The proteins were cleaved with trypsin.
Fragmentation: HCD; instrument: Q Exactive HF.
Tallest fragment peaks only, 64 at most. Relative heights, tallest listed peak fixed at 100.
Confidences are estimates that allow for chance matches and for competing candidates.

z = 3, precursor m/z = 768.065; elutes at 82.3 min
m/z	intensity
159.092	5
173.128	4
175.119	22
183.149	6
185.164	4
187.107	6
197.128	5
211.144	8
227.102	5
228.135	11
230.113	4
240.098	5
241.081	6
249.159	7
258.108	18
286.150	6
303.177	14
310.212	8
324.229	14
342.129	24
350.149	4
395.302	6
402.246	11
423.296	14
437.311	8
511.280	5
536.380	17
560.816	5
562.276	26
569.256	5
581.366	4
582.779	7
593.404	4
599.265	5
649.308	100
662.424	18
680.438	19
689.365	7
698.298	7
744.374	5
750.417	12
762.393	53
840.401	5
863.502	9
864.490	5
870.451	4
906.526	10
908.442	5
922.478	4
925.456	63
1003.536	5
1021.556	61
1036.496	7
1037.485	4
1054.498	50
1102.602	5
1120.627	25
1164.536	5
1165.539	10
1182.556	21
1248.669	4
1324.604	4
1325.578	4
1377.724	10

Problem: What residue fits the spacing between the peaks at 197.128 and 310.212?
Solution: Gap of 113.084 observed, consistent with residue mass 113.084 for leucine or isoleucine (L/I).

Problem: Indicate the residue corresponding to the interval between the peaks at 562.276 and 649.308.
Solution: Gap: 87.032 | Match: serine (S) | Residue mass: 87.032

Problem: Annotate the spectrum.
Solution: y1+ = 175.119, y2+ = 303.177, y3+ = 402.246, y4+ = 562.276, y5+ = 649.308, y6+ = 762.393, y7+ = 925.456, y8+ = 1054.498, y9+ = 1182.556, b2+ = 197.128, b3+ = 310.212, b4+ = 423.296, b5+ = 536.380, b6+ = 593.404, b7+ = 680.438, b9+ = 906.526, b10+ = 1021.556, b11+ = 1120.627, b13+ = 1377.724, y2-NH3+ = 286.150, y8-H2O+ = 1036.496, y9-H2O+ = 1164.536, y9-NH3+ = 1165.539, y9-H2O++ = 582.779, b7-H2O+ = 662.424, b10-H2O+ = 1003.536, a4+ = 395.302, internal-PL-CO = 183.149, internal-PL = 211.144, internal-PE = 227.102, internal-VQ = 228.135, internal-QE-CO = 230.113, internal-QE-H2O = 240.098, internal-QE = 258.108, internal-PLI = 324.229, internal-PED = 342.129, internal-PLIL = 437.311, internal-PEDVQ = 569.256, internal-PLILGS = 581.366, internal-PEDVQE = 698.298

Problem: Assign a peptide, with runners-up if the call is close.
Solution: VPLILGSPEDVQEYLSC(+57.02)VQR (strong, 95%)

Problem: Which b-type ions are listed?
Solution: b2, b3, b4, b5, b6, b7, b9, b10, b11 and b13.

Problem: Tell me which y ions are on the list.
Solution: y1, y2, y3, y4, y5, y6, y7, y8 and y9.

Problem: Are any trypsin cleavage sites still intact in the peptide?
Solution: Zero missed sites.